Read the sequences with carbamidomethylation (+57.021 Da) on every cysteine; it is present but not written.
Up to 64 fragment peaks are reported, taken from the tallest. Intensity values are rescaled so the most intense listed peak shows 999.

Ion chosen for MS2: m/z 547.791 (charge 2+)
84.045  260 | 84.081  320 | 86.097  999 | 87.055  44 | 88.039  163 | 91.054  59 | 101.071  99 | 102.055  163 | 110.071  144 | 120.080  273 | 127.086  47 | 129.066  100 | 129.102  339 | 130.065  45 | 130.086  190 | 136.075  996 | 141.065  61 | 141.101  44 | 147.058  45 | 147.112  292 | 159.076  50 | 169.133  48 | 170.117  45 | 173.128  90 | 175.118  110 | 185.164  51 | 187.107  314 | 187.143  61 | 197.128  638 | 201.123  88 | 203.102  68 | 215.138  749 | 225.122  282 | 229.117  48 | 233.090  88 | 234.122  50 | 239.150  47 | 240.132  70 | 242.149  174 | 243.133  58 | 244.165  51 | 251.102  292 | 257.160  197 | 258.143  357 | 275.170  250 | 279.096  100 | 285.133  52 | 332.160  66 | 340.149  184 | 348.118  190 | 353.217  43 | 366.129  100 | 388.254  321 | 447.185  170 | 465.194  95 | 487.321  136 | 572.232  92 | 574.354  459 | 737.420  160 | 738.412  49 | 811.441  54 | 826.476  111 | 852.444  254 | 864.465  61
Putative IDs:
- ELDYSVIQK, probability 99%
Modified residues: none
Chemical formula: C49H79N11O17
Monoisotopic mass: 1093.5655 Da
Explained intensity: 75%
Bonds covered: 7 of 8
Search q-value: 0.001
Protein's organism: Mytilus edulis
Interpreted peaks: 86.10 imm. L/I, 136.08 imm. Y, 215.14 a2, 574.35 y5, 258.14 y2-NH3, 129.10 y1-H2O, 388.25 y3, 84.08 imm. K-NH3, 187.11 SV internal, 147.11 y1, 251.10 YS internal, 225.12 b2-H2O, 84.05 imm. E-H2O, 852.44 y7, 275.17 y2, 257.16 y2-H2O, 348.12 DYS-H2O internal, 130.09 y1-NH3, 340.15 b3-H2O, 242.15 IQ internal, 88.04 imm. D, 102.06 a1, 737.42 y6, 487.32 y4, 366.13 DYS internal, 279.10 DY internal, 101.07 imm. Q, 465.19 DYSV internal, 201.12 LD-CO internal, 233.09 YS-H2O internal, 243.13 b2, 244.17 y4++, 229.12 LD internal

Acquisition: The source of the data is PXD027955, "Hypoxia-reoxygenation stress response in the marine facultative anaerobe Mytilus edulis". The sample originates from Mytilus edulis. The sample: material: digestive gland mitochondria; extract: phosphoprotein enrichment; treatment: normoxic control. Peptides were generated by digestion with trypsin. Data were collected on Q Exactive.